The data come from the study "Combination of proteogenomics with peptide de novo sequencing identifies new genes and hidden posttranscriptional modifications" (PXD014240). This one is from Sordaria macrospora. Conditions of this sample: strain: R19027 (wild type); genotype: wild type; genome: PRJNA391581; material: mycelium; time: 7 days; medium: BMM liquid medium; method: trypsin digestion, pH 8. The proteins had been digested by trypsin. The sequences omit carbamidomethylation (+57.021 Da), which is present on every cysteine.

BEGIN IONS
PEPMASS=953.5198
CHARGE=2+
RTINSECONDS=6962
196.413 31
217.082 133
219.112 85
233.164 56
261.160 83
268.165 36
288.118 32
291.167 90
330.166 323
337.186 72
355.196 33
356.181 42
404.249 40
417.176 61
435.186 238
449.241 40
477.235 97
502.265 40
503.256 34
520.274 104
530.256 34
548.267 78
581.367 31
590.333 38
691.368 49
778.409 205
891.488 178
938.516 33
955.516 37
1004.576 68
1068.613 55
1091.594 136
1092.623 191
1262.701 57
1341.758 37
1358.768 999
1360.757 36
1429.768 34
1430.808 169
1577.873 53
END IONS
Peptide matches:
1) TDIFAPGLSILSTWIGSK, 99%
Mods: none; Elemental formula: C89H140N20O26; Monoisotopic mass: 1905.0248 Da; Precursor error: +0.1 ppm; Bonds covered: 11 of 17; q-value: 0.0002; Protein: Uncharacterized protein (SMACR_01351, A0A8S8ZR45)
Fragment assignments: 1358.768 = y13; 330.166 = b3; 778.409 = y7; 891.488 = y8; 217.082 = b2; 520.274 = a5; 477.235 = b4; 291.167 = y3; 219.112 = FA internal; 261.160 = IF internal; 548.267 = b5; 1004.576 = y9; 233.164 = IF-CO internal; 691.368 = y6; 404.249 = y4; 449.241 = a4; 590.333 = y5; 268.165 = PGL internal; 530.256 = b5-H2O; 355.196 = PGLS internal; 581.367 = PGLSIL internal